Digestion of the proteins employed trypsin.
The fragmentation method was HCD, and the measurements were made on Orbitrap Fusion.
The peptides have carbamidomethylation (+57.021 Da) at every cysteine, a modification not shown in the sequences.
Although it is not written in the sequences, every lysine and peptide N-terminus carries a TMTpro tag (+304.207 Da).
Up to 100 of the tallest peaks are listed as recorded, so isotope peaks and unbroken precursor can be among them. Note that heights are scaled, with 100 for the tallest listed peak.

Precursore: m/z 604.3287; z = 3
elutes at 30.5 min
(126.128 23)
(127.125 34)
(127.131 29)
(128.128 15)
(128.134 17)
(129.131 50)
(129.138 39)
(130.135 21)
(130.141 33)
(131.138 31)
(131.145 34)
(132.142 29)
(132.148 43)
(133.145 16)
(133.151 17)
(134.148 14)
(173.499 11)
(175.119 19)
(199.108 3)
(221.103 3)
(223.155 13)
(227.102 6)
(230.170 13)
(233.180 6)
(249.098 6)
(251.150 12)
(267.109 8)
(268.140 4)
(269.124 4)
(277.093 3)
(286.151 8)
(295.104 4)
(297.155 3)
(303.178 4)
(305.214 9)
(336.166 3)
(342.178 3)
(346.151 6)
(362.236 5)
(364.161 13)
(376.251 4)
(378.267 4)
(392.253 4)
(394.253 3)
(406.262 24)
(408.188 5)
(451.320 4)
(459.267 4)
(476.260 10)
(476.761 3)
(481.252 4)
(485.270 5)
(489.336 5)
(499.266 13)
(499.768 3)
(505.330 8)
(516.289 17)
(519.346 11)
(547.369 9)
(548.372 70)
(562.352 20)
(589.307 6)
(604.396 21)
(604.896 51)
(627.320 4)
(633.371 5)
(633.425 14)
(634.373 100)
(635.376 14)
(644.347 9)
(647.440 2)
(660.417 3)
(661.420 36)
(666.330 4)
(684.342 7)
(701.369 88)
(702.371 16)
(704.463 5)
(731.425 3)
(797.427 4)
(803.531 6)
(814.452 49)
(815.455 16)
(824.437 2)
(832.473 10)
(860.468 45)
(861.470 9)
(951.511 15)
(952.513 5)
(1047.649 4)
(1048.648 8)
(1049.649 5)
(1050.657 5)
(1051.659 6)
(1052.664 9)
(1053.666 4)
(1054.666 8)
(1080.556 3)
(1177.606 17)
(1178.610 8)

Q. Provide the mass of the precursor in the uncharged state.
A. That works out to 1809.964 Da: (m/z − 1.00728) × 3.

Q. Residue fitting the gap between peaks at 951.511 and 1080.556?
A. The distance between the peaks is 129.045, which fits the residue mass of glutamate (E), 129.043.

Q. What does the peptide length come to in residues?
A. The peptide has 14 residues.

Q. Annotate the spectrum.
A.
175.12	y1 +R
303.18	y2 +Q
459.27	y4 +GV
516.29	y5 +G
644.35	y6 +Q
701.37	y7 +G
814.45	y8 +L
951.51	y9 +H
476.26	y9 2+
1080.56	y10 +E
1177.61	y11 +P
589.31	y11 2+
406.26	b1 +T
519.35	b2 +L
634.37	b3 +D
731.43	b4 +P
860.47	b5 +E
499.27	b6 2+ +H
286.15	y2-NH3
627.32	y6-NH3
684.34	y7-NH3
797.43	y8-NH3
378.27	a1
832.47	a5
199.11	internal PE-CO
223.16	internal HL-CO
227.10	internal PE
249.10	internal EH-H2O
251.15	internal HL
267.11	internal EH
342.18	internal QGGV
346.15	internal PEH-H2O
364.16	internal PEH
305.21	tag ion
126.13	tag reporter
127.13	tag reporter
127.13	tag reporter
128.13	tag reporter
128.13	tag reporter
129.13	tag reporter
129.14	tag reporter
130.14	tag reporter
130.14	tag reporter
131.14	tag reporter
131.15	tag reporter
132.14	tag reporter
132.15	tag reporter
133.15	tag reporter
133.15	tag reporter
134.15	tag reporter
476.76	y9 2+ M+1
499.77	b6 2+ M+1
635.38	b3 M+1
702.37	y7 M+1
815.46	y8 M+1
861.47	b5 M+1
952.51	y9 M+1
1178.61	y11 M+1

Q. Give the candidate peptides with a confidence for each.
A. TLDPEHLGQGGVQR, high